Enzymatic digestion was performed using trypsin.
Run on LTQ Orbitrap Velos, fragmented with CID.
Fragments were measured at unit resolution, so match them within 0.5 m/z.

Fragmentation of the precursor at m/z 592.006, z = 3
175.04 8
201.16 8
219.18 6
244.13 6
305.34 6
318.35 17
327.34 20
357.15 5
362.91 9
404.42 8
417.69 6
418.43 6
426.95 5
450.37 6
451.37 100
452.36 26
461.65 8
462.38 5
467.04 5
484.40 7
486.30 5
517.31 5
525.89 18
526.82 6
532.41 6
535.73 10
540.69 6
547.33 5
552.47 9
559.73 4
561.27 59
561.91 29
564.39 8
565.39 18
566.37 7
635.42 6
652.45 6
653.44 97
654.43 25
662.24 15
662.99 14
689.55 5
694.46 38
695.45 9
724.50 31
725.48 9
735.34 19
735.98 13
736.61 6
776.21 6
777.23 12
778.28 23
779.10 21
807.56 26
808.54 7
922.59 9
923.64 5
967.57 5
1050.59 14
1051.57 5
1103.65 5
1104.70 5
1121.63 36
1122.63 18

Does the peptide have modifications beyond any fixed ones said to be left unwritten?
Yes (an iTRAQ 8-plex tag on the N-terminus, oxidation on W8 and an iTRAQ 8-plex tag on K9).

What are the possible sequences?
#1 [+304.2054]-FIEIDQAW[+15.9949]K[+304.2054] [90%]

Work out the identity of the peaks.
{"451.37": "y1", "653.44": "y2", "327.34": "y2^2+", "724.50": "y3", "362.91": "y3^2+", "426.95": "y4^2+", "967.57": "y5", "484.40": "y5^2+", "565.39": "b2", "694.46": "b3", "807.56": "b4", "404.42": "b4^2+", "922.59": "b5", "1050.59": "b6", "525.89": "b6^2+", "1121.63": "b7", "561.27": "b7^2+", "635.42": "y2-H2O", "547.33": "b2-H2O", "1103.65": "b7-H2O", "552.47": "b7-H2O^2+", "662.24": "y8^2+ or b8^2+", "566.37": "b2 M+1", "654.43": "y2 M+1", "695.45": "b3 M+1", "725.48": "y3 M+1", "808.54": "b4 M+1", "923.64": "b5 M+1", "1051.57": "b6 M+1", "1122.63": "b7 M+1"}

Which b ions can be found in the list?
b2, b3, b4, b5, b6 and b7.